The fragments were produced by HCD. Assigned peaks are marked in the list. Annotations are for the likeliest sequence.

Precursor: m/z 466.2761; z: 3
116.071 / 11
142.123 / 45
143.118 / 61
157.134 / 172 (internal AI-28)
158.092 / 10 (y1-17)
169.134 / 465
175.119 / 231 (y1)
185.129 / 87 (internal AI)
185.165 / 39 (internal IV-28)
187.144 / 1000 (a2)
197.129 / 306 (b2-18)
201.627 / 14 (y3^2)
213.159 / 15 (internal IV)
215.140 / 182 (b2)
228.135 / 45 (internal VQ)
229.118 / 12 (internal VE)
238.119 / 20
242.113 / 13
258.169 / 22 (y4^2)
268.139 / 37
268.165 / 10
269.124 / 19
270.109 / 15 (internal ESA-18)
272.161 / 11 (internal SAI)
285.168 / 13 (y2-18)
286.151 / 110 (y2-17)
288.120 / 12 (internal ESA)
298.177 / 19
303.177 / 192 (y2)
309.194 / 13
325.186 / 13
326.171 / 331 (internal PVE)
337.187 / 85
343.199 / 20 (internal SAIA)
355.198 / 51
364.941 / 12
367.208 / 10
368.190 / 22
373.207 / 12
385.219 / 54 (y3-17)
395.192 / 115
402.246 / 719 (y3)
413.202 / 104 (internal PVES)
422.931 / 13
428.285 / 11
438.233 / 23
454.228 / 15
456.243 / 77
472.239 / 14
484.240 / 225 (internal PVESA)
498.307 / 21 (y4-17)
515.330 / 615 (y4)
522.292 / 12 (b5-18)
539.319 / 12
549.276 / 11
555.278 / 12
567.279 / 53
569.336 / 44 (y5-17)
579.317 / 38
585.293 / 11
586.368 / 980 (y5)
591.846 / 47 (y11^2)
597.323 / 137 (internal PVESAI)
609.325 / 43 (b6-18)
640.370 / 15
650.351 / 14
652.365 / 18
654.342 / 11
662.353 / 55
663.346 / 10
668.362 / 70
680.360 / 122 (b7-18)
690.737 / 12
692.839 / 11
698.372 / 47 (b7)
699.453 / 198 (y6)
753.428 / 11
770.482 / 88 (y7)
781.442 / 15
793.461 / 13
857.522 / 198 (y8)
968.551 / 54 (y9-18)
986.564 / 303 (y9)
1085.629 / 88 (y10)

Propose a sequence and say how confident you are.
TLPVESAIAIVQR
Match probability: 99%

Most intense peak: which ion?
m/z 187.144 corresponds to a2, i.e. the first 2 residues (TL), charge 1+, minus CO.

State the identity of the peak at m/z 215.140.
mz=215.140; ion=b2; description=the first 2 residues (TL), charge 1+

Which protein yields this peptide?
1-acylglycerol-3-phosphate O-acyltransferase PNPLA3 (PNPLA3, Q9NST1), residues 359 to 371.